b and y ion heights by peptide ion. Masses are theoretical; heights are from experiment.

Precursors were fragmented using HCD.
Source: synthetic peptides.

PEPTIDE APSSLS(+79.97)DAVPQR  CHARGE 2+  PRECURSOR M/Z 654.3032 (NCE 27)
1139.509/10.0 y10
1052.477/5.0 y9
908.376/13.0 b9
852.361/14.0 y7
809.308/4.0 b8
685.363/10.0 y6
618.785/20.0 y11(2+)
499.299/15.0 y4
456.245/6.0 b5
400.230/100.0 y3
343.161/5.0 b4
256.129/5.0 b3
175.119/22.0 y1
169.097/13.0 b2

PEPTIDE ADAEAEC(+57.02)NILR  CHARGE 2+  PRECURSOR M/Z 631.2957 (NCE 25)
1190.547/1.0 y10
1087.472/3.0 b10
1075.520/13.0 y9
1004.483/26.0 y8
974.388/5.0 b9
875.440/100.0 y7
861.304/1.0 b8
804.403/63.0 y6
747.261/2.0 b7
675.361/43.0 y5
595.777/2.0 y10(2+)
587.231/7.0 b6
538.264/20.0 y9(2+)
515.330/12.0 y4
502.745/6.0 y8(2+)
458.188/13.0 b5
438.224/6.0 y7(2+)
401.287/6.0 y3
387.151/30.0 b4
338.184/1.0 y5(2+)
288.203/20.0 y2
258.108/33.0 b3
187.071/22.0 b2
175.119/19.0 y1

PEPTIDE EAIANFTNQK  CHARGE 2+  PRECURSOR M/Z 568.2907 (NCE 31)
1006.532/2.0 y9
935.495/24.0 y8
822.410/100.0 y7
751.373/68.0 y6
637.330/43.0 y5
499.251/5.0 b5
490.262/33.0 y4
468.251/3.0 y8(2+)
389.214/22.0 y3
385.208/3.0 b4
376.190/1.0 y6(2+)
314.171/14.0 b3
275.171/8.0 y2
201.087/59.0 b2
147.113/7.0 y1

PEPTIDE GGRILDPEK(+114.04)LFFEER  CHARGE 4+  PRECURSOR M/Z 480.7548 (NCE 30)
1211.605/4.0 y8
1082.563/8.0 y7
840.425/18.0 y6
838.442/7.0 b8
727.341/38.0 y5
712.346/2.0 y10(2+)
670.870/2.0 b11(2+)
654.833/59.0 y9(2+)
612.346/100.0 b6
606.306/2.0 y8(2+)
580.273/74.0 y4
541.785/10.0 y7(2+)
540.793/8.0 b9(2+)
497.319/25.0 b5
436.891/2.0 y9(3+)
433.204/57.0 y3
419.725/3.0 b8(2+)
384.235/15.0 b4
364.174/5.0 y5(2+)
355.203/6.0 b7(2+)
306.677/10.0 b6(2+)
304.162/28.0 y2
290.640/11.0 y4(2+)
271.151/14.0 b3
249.163/7.0 b5(2+)
175.119/13.0 y1
115.050/3.0 b2

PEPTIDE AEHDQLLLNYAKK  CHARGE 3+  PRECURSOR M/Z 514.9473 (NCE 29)
920.484/8.0 b8
849.519/20.0 y7
807.400/52.0 b7
736.435/92.0 y6
694.315/100.0 b6
671.878/35.0 y11(2+)
623.351/78.0 y5
603.348/3.0 y10(2+)
581.231/52.0 b5
509.308/27.0 y4
453.173/3.0 b4
425.263/3.0 y7(2+)
404.203/11.0 b7(2+)
368.721/23.0 y6(2+)
347.661/9.0 b6(2+)
346.245/15.0 y3
338.146/3.0 b3
312.179/4.0 y5(2+)
275.208/12.0 y2
201.087/8.0 b2
147.113/27.0 y1

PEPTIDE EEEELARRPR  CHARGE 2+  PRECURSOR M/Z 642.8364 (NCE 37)
1110.554/12.0 b9
1013.501/27.0 b8
857.400/17.0 b7
578.315/46.0 y9(2+)
555.781/91.0 b9(2+)
517.178/15.0 b4
513.794/81.0 y8(2+)
507.254/28.0 b8(2+)
449.272/67.0 y7(2+)
428.273/31.0 y3
388.135/16.0 b3
384.751/49.0 y6(2+)
328.209/9.0 y5(2+)
272.172/100.0 y2
259.092/82.0 b2
175.119/32.0 y1

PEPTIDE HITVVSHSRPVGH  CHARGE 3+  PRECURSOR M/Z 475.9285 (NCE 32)
1074.580/4.0 y10
975.512/22.0 y9
876.443/42.0 y8
789.411/22.0 y7
652.353/50.0 y6
644.860/47.0 y12(2+)
637.367/7.0 b6
635.854/31.0 b12(2+)
607.344/5.0 b11(2+)
588.318/100.0 y11(2+)
565.320/13.0 y5
550.335/6.0 b5
537.794/14.0 y10(2+)
509.283/10.0 b9(2+)
488.260/45.0 y9(2+)
451.266/9.0 b4
438.725/33.0 y8(2+)
409.219/15.0 y4
395.209/27.0 y7(2+)
387.716/3.0 b7(2+)
352.198/8.0 b3
251.150/89.0 b2
213.098/20.0 y2
156.077/67.0 y1

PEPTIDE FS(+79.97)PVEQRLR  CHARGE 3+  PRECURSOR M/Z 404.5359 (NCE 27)
800.474/1.0 y6
701.405/2.0 y5
572.363/2.0 y4
532.766/3.0 y8(2+)
449.267/100.0 y7(2+)
400.741/21.0 y6(2+)
351.206/8.0 y5(2+)
315.074/7.0 b2
288.203/2.0 y2
286.685/23.0 y4(2+)
175.119/7.0 y1